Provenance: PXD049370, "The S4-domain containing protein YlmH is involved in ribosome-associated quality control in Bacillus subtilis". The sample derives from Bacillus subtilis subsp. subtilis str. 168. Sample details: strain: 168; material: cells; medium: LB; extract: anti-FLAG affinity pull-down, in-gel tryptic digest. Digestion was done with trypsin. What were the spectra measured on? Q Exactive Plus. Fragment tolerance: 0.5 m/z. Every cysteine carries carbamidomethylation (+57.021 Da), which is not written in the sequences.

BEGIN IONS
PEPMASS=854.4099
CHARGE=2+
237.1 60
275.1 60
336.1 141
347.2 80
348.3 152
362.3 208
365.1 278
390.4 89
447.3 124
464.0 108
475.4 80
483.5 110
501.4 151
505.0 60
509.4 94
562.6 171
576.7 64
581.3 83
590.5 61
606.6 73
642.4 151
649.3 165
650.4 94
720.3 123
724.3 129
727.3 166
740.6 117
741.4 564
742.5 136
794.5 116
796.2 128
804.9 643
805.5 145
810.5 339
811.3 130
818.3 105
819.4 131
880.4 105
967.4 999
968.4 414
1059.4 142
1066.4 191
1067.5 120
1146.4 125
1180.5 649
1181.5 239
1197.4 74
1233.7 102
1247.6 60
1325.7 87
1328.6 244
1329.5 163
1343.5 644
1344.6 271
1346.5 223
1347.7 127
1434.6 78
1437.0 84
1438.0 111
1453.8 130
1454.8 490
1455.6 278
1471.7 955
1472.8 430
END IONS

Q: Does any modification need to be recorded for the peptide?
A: The answer is no.

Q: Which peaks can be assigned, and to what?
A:
  237.1 b(2)
  275.1 y(2)
  347.2 b(3)-H2O
  362.3 y(3)
  365.1 b(3)
  475.4 y(4)
  642.4 b(5)
  649.3 y(6)
  720.3 y(7)
  724.3 b(6)-NH3
  741.4 b(6)
  742.5 b(6)+i
  804.9 y(14)²⁺
  880.4 y(8)
  967.4 y(9)
  968.4 y(9)+i
  1059.4 b(9)
  1066.4 y(10)
  1067.5 y(10)+i
  1146.4 b(10)
  1180.5 y(11)
  1181.5 y(11)+i
  1328.6 b(12)-H2O
  1329.5 b(12)-H2O+i
  1343.5 y(12)
  1344.6 y(12)+i
  1346.5 b(12)
  1471.7 y(13)
  1472.8 y(13)+i

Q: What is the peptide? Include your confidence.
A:
- VHQYNVSCASSISQK - 99%